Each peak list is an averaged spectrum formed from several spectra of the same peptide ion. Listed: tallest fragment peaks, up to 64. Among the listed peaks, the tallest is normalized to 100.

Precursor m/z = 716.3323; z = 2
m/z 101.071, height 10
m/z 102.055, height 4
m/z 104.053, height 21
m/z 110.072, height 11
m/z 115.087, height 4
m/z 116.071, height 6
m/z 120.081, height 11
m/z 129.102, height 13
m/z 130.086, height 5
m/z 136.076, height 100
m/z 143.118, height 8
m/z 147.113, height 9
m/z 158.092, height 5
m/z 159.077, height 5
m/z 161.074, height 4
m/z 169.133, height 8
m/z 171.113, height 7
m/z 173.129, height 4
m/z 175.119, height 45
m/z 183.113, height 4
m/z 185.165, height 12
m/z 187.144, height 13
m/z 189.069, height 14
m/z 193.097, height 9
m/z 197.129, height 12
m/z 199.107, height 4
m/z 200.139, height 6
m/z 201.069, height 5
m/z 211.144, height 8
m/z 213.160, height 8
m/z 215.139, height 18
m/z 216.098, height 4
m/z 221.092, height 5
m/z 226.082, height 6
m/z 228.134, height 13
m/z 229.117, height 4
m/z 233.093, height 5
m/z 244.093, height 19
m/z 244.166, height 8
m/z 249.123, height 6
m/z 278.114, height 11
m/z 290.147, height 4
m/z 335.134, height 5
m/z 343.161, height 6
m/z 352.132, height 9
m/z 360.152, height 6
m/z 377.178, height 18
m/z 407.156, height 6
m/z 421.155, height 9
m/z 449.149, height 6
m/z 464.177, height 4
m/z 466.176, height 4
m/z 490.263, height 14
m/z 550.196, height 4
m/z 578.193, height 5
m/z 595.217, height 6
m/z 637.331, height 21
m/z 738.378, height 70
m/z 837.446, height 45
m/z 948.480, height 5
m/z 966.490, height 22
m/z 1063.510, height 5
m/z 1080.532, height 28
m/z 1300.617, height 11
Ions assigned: 175.119 y1, 290.147 y2, 377.178 y3, 490.263 y4, 637.331 y5, 738.378 y6, 837.446 y7, 966.490 y8, 1080.532 y9, 1300.617 y11, 189.069 b2, 352.132 b3, 466.176 b4, 595.217 b5, 158.092 y1-NH3, 360.152 y3-NH3, 948.480 y8-H2O, 1063.510 y9-NH3, 449.149 b4-NH3, 578.193 b5-NH3, 161.074 a2, 193.097 int GY-CO, 216.098 int NE-CO, 221.092 int GY, 226.082 int NE-H2O, 229.117 int EV, 244.093 int NE, 249.123 int TF, 278.114 int YN, 335.134 int GYN, 343.161 int NEV, 407.156 int YNE, 464.177 int GYNE, 102.055 Imm-E, 104.053 Imm-M, 120.081 Imm-F, 136.076 Imm-Y
Proposed sequence: MGYNEVTFLSDR
Assignment confidence: firm
Modified residues: none | Theoretical neutral mass: 1430.6500 Da | Share of listed intensity explained: 72% | Bond coverage: 11 of 11

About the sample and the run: Taxon: Escherichia coli. The experiment used HCD for fragmentation.